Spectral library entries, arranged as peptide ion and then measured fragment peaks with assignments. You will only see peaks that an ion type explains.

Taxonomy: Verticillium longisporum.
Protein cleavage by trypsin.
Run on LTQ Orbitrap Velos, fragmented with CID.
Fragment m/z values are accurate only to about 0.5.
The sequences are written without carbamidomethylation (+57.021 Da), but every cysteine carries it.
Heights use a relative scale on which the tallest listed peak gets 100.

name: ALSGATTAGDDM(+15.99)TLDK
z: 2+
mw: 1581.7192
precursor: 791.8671
mz_values: [910.29, 981.35, 782.86, 699.98, 691.02, 738.58, 655.43, 1082.52, 1183.81, 1311.67, 673.48, 656.41, 1184.63]
intensity_values: [100, 60, 37, 34, 31, 30, 27, 19, 16, 16, 14, 14, 10]
label: ["y8", "y9", "p-H2O 2+", "y14 2+", "y14-H2O 2+", "y6", "b8-H2O", "y10", "y11", "y13", "b8", "b8-H2O isotope", "y11 isotope"]
Reliability: 99%

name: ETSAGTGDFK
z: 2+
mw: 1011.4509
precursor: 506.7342
mz_values: [498.01, 624.43, 466.22, 529.27, 782.48, 371.14, 695.47, 294.33, 467.30, 567.33, 409.29]
intensity_values: [100, 45, 38, 19, 13, 13, 10, 10, 9, 9, 6]
label: ["p-H2O 2+", "y6", "y4", "b6-H2O", "y8", "b4-H2O", "y7", "y2", "y4 isotope", "y5", "y3"]
Reliability: 99%

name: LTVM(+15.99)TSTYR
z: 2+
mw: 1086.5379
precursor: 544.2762
mz_values: [535.35, 437.36, 526.24, 774.31, 627.28, 873.42, 428.32, 461.27, 439.27, 338.29, 874.40, 487.80, 974.58, 296.12, 775.46, 527.28, 534.31, 215.09, 443.28, 187.20, 628.46, 562.27, 631.36, 197.15]
intensity_values: [100, 35, 30, 28, 21, 19, 8, 5, 5, 4, 4, 4, 3, 3, 3, 3, 2, 2, 2, 1, 1, 1, 1, 1]
label: ["p-H2O 2+", "y7 2+", "y4", "y6", "y5", "y7", "y7-H2O 2+", "b4", "y3", "y2", "y7 isotope", "y8 2+", "y8", "b3-H2O", "y6 isotope", "y4 isotope", "a5", "b2", "b4-H2O", "a2", "y5 isotope", "b5", "b6-H2O", "b2-H2O"]
Reliability: 99%

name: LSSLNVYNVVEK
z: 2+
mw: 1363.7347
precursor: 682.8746
mz_values: [751.38, 964.48, 673.67, 588.39, 850.41, 574.07, 597.40, 614.18, 1164.67, 596.29, 474.38, 582.88, 498.29, 947.52, 990.42, 497.34, 586.27, 1077.54, 258.29, 863.40]
intensity_values: [100, 66, 31, 21, 19, 19, 19, 19, 18, 14, 12, 11, 10, 10, 9, 6, 6, 5, 5, 5]
label: ["y6", "y8", "p-H2O 2+", "y5", "y7", "y10-H2O 2+", "b6-NH3", "b6", "y10", "b6-H2O", "y4", "y10 2+", "b5-NH3", "y8-NH3", "b9", "b5-H2O", "a6", "y9", "y2-H2O", "a8"]
Reliability: 99%